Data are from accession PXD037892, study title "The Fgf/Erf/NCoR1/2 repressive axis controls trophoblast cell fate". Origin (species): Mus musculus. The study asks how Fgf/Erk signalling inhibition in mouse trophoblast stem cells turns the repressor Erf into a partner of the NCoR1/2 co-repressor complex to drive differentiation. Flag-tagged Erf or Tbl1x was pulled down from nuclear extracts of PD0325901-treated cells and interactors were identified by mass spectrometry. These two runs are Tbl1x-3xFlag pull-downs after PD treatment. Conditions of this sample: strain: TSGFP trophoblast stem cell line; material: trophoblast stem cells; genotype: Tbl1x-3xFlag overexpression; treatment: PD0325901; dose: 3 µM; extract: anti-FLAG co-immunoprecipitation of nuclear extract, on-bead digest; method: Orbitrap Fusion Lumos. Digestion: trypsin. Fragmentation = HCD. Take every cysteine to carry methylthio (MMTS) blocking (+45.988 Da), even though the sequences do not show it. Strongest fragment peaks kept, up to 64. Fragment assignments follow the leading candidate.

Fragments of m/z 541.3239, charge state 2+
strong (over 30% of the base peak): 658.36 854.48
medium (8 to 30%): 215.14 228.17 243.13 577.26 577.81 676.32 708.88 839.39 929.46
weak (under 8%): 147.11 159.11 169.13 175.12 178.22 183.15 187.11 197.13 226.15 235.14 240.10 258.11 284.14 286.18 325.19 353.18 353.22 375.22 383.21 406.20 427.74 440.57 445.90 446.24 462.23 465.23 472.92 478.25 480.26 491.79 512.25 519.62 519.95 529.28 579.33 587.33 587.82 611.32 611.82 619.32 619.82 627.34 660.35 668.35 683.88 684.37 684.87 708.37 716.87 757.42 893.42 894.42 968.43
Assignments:
147.11	y_1 +K
375.22	y_3 +VE
658.36	y_5 +PW
757.42	y_6 +V
854.48	y_7 +P
427.74	y_7++
491.79	y_8++ +K
228.17	b_2 +VK
169.13	internal-PV-CO
197.13	internal-PV
226.15	internal-KP
284.14	internal-PW
383.21	internal-VPW
480.26	internal-PVPW
512.25	internal-PWVE
579.33	internal-PVPWV
708.37	internal-PVPWVE
Potential peptides: {"VKPVPWVEK": "99%"}
Formula: C53H84N12O12
Precursor error: +0.1 ppm
Backbone bonds with an ion: 6 of 8
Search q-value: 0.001
Protein's organism: Mus musculus
Residues the ladder does not order: P5-W6, V7-E8